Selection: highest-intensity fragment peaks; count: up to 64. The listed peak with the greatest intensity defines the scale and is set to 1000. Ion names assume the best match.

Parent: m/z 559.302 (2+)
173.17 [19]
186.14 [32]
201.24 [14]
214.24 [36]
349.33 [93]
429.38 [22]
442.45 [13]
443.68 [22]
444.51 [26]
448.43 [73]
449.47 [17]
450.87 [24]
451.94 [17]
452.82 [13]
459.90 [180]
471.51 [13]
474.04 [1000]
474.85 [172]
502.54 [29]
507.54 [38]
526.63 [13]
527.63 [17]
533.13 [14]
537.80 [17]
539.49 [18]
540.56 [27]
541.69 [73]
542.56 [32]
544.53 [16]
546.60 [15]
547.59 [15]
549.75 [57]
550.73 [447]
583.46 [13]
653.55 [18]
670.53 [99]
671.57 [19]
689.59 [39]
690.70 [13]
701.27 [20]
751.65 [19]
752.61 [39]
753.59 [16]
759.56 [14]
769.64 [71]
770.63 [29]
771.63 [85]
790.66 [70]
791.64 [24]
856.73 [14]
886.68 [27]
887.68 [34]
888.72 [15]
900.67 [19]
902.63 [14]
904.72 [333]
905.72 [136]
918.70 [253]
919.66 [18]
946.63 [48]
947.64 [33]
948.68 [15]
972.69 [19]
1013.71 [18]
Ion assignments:
mz,ion
186.14,a2
214.24,b2
349.33,y3
429.38,b4
448.43,y4
449.47,y4+i
502.54,y9(2+)
550.73,precursor-18(2+)
670.53,b6
689.59,y6
690.70,y6+i
752.61,b7-17
753.59,b7-17+i
769.64,b7
770.63,b7+i
790.66,y7
791.64,y7+i
886.68,y8-18
887.68,y8-17
888.72,y8-17+i
904.72,y8
905.72,y8+i
Proposed peptide: NVNTQIVSSR [very high]
Chemical formula: C45H80N16O17; Theoretical neutral mass: 1116.5887 Da; Explained intensity: 40%; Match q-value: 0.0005; Neutral mass: 1116.589 Da

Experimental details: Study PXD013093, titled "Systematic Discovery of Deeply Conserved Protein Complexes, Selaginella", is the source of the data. Source species: Selaginella moellendorffii. Sample conditions: run type: fraction series; material: green tissue; extract: native protein extract, size exclusion chromatography; fraction: SEC fraction 23. Cleavage enzyme: trypsin. Instrument: Orbitrap Fusion Lumos. Fragments were measured at unit resolution, so match them within 0.5 m/z.